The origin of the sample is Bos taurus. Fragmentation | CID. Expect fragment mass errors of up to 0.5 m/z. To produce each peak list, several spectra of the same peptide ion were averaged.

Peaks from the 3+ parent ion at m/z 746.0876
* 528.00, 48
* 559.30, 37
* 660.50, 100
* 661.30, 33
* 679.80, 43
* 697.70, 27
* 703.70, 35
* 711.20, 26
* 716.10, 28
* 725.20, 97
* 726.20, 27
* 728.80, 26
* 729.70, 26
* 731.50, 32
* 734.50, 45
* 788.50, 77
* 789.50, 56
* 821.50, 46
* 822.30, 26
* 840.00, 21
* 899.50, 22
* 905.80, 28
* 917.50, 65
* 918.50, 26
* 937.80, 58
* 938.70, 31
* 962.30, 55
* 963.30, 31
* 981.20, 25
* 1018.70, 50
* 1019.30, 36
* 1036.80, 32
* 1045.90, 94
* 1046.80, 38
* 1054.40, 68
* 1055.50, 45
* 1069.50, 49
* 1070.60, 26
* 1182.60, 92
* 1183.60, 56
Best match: SLILNRLC(cam)VLHEKTPVSEK
How sure: very high, 99%
Modifications: carbamidomethylation on C8; Molecular formula: C98H170N28O29S; Theoretical neutral mass: 2235.2409 Da; Backbone bonds with an ion: 11 of 18; Protein match: Albumin (ALB, P02769); Species: Bos taurus
Ions assigned: 559.30 -> y5, 788.50 -> y7, 917.50 -> y8, 1054.40 -> y9, 528.00 -> y9++, 905.80 -> y15++, 962.30 -> y16++, 1018.70 -> y17++, 1069.50 -> b9, 1182.60 -> b10, 725.20 -> b12++, 937.80 -> b16++, 981.20 -> b17++, 1045.90 -> b18++, 899.50 -> y8-H2O, 716.10 -> b12-H2O++, 660.50 -> b11++ or y6, 697.70 -> b18+++ or b6, 918.50 -> y8 iso1, 1055.50 -> y9 iso1, 1070.60 -> b9 iso1, 1183.60 -> b10 iso1